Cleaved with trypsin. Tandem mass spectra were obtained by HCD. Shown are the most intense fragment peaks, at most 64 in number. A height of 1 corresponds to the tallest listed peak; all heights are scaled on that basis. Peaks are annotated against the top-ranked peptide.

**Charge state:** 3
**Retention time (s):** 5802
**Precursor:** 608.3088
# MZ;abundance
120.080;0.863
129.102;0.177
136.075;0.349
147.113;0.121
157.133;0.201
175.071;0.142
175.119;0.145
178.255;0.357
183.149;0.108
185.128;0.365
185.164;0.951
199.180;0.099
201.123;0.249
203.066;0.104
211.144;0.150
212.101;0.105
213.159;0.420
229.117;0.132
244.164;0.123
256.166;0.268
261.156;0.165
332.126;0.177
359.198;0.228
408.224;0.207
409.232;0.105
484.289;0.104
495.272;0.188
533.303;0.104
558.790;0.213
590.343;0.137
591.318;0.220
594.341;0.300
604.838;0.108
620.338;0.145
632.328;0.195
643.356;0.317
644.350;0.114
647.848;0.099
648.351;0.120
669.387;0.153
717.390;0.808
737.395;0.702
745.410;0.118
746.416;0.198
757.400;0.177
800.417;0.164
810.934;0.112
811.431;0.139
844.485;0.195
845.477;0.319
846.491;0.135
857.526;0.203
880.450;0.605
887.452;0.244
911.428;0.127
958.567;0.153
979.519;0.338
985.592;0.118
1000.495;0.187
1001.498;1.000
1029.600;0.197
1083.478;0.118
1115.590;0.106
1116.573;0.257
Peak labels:
175.119	y1 +R
533.303	y5
620.338	y6 +S
717.390	y7 +P
359.198	y7++
880.450	y8 +Y
979.519	y9 +V
1116.573	y10 +H
558.790	y10++
632.328	y11++ +F
737.395	y13++ +PI
810.934	y14++ +F
203.066	b2 +DS
332.126	b3-H2O
175.071	a2
495.272	PIFH internal
594.341	PIFHV internal
757.400	PIFHVY internal
120.080	immonium F
136.075	immonium Y
811.431	y14++ isotope
ID: DSFPIFHVYPSSSLAR (99%)
Error: -0.2 ppm
Order not shown by the fragments: D1-S2, P4-I5, S12-A15